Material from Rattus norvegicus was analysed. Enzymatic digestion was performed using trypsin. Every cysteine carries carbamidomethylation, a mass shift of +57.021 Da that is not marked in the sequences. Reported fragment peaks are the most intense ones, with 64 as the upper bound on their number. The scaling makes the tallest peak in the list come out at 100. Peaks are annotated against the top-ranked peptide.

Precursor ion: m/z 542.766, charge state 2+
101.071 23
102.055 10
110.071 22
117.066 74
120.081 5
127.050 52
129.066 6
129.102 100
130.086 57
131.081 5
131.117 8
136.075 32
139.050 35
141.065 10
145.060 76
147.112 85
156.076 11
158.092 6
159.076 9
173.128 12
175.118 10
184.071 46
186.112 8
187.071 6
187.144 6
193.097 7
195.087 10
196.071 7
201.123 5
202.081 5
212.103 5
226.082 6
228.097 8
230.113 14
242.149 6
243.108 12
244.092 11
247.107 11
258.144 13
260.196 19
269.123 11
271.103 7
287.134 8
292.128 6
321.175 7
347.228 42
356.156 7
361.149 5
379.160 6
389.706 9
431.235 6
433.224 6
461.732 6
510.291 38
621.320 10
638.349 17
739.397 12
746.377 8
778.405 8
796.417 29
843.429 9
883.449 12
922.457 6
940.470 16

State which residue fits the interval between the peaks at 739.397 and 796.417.
Observed difference: 57.020. Matching residue: glycine (G). Residue mass: 57.021.

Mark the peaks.
147.112 y1 +K
260.196 y2 +L
347.228 y3 +S
510.291 y4 +Y
638.349 y5 +Q
739.397 y6 +T
796.417 y7 +G
883.449 y8 +S
940.470 y9 +G
145.060 b2 +GS
202.081 b3 +G
129.102 y1-18
130.086 y1-17
621.320 y5-17
778.405 y7-18
389.706 y7-18^2
433.224 y8-18^2
922.457 y9-18
461.732 y9-18^2
127.050 b2-18
184.071 b3-18
271.103 b4-18
117.066 a2
131.081 internal GT-28
141.065 internal GT-18
159.076 internal GT
173.128 internal SL-28
201.123 internal SL
212.103 internal TQ-18
230.113 internal TQ
269.123 internal GTQ-18
287.134 internal GTQ
292.128 internal QY
361.149 internal QYS-18
379.160 internal QYS
101.071 imm Q
136.075 imm Y

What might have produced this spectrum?
#1 GSGSGTQYSLK, 99%

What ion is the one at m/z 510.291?
You are looking at y4 at m/z 510.291, which corresponds to the last 4 residues (YSLK), charge 1+.

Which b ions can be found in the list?
b2 and b3.

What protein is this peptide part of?
LOC500183 protein (LOC500183, Q4KM66), residues 84 to 94 (shared; other genes: 13).